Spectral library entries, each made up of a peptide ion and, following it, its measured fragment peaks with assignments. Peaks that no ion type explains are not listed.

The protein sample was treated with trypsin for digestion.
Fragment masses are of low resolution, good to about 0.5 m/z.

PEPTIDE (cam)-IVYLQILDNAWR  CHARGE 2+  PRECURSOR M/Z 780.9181
86.09[22] = L/I immonium;136.07[39] = Y immonium
143.11[54] = a1;175.11[16] = y1
242.18[97] = a2;270.17[69] = b2
343.15[16] = y2-H2O;405.20[26] = a3
433.25[39] = b3;508.26[16] = y8++
518.28[23] = a4;546.28[69] = y4 or b4
661.29[57] = y5;774.38[61] = y6
887.49[30] = y7;998.50[34] = y8-NH3 or b8-NH3
1015.53[73] = y8;1016.53[21] = y8 M+1
1112.61[12] = b9-NH3;1128.62[40] = y9
1129.66[23] = b9;1291.69[100] = y10
1390.74[20] = y11
Probability correct: 0.85